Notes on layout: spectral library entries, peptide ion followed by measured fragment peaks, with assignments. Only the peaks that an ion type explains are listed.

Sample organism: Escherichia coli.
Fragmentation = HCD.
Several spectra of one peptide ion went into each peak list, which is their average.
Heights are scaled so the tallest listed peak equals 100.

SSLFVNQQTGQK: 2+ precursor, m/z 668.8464
#1 1049.540   55 y9+
#2 902.471   82 y8+
#3 885.444   11 y8-NH3+
#4 803.402   100 y7+
#5 786.375   17 y7-NH3+
#6 689.359   16 y6+
#7 672.333   14 y6-NH3+
#8 561.300   17 y5+
#9 544.273   10 y5-NH3+
#10 435.224   15 b4+
#11 433.241   37 y4+
#12 407.229   13 a4+
#13 332.193   21 y3+
#14 288.156   44 b3+
#15 270.145   91 b3-H2O+
#16 175.072   16 b2+
#17 147.113   16 y1+
#18 147.077   10 a2+
#19 129.103   13 y1-H2O+
#20 120.081   39 imm(F)
Certainty: 99%